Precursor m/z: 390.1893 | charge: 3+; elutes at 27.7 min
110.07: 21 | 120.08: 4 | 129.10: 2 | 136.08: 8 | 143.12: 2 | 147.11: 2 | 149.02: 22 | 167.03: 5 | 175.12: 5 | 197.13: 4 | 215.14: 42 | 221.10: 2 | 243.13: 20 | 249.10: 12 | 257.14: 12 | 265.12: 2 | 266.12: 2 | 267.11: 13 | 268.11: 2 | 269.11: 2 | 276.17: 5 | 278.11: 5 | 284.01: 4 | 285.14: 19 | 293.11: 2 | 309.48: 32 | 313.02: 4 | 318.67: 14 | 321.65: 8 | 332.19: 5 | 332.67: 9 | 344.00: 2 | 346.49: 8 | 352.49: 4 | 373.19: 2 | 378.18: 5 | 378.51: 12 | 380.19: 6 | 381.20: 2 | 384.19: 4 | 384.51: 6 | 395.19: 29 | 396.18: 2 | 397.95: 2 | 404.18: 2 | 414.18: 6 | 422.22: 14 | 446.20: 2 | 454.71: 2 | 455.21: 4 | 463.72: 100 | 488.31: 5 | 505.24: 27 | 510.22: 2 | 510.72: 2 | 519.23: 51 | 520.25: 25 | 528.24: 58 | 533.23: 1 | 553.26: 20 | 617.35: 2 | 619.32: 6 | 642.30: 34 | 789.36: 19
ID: LEHFHDNTR
How sure: 99%
Other possibilities: none
Modifications: none; Calculated monoisotopic mass: 1167.5421 Da; Intensity explained: 73%; Bonds covered: 7 of 8; Species: Homo sapiens; Observed mass: 1167.546 Da
Peak assignments:
y1: 175.12
y2: 276.17
y4: 505.24
y5: 642.30
y5²⁺: 321.65
y6: 789.36
y6²⁺: 395.19
y7²⁺: 463.72
y7³⁺: 309.48
y8²⁺: 528.24
y8³⁺: 352.49
b2: 243.13
b3: 380.19
b5²⁺: 332.67
y3-NH3: 373.19
y7-H2O²⁺: 454.71
y8-H2O²⁺: 519.23
a2: 215.14
precursor-H2O³⁺: 384.19
precursor-NH3³⁺: 384.51
int EH-H2O: 249.10
int HF-CO: 257.14
int EH: 267.11
int HF: 285.14
int EHF: 414.18
imm(H): 110.07
imm(F): 120.08

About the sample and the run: Taxon: Homo sapiens. Frag. method: HCD.